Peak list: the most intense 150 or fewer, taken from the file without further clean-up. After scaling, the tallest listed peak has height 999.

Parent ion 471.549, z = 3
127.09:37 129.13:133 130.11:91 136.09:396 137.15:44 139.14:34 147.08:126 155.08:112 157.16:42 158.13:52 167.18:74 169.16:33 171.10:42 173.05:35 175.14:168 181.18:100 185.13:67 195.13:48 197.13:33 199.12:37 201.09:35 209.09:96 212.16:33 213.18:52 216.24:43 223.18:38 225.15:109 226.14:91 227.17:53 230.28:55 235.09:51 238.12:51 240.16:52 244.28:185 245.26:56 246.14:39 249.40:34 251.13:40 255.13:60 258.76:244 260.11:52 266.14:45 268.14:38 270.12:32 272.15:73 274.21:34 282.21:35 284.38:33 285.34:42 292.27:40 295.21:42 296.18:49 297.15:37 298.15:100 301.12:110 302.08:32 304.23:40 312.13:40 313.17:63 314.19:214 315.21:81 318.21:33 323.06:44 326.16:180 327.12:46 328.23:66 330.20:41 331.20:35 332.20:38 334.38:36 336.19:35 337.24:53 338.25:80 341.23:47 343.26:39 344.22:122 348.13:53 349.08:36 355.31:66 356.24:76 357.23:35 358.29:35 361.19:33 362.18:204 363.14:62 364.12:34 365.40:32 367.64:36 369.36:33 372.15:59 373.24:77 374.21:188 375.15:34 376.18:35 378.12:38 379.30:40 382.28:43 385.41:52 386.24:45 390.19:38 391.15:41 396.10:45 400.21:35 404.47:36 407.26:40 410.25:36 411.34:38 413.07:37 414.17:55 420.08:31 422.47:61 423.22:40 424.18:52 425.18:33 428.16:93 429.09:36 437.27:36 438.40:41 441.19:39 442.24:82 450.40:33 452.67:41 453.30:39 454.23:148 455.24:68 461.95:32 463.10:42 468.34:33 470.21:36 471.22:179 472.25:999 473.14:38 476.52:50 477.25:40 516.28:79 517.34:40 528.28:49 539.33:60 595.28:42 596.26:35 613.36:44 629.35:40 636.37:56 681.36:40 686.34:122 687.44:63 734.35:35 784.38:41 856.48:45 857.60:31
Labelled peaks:
| m/z | ion |
|---|---|
| 147.08 | y1 |
| 244.28 | y2 |
| 539.33 | y4 |
| 270.12 | y4^2+ |
| 784.38 | y7 |
| 225.15 | b2 |
| 362.18 | b3 |
| 516.28 | b5 |
| 258.76 | b5^2+ |
| 686.34 | b7 |
| 129.13 | y1-H2O |
| 313.17 | y3-H3PO4 |
| 528.28 | y5-H3PO4 |
| 197.13 | a2 |
| 363.14 | b3 M+1 |
| 687.44 | b7 M+1 |
Proposed sequence: HSHPGLGTSQS[Phospho]PK - 50%; HSHPGLGT[Phospho]SQSPK - 35%; HSHPGLGTS[Phospho]QSPK - 15%
The doubt is over which residue is modified.
Source protein: Calcium/calmodulin-dependent protein kinase type 1B (Pnck, Q9QYK9); Residues: 330-342; Taxon: Mus musculus; Neutral mass: 1411.625 Da

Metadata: The sample was sourced from Mus musculus. For these measurements the instrument was Orbitrap Fusion Lumos. Fragment masses are of low resolution, good to about 0.5 m/z.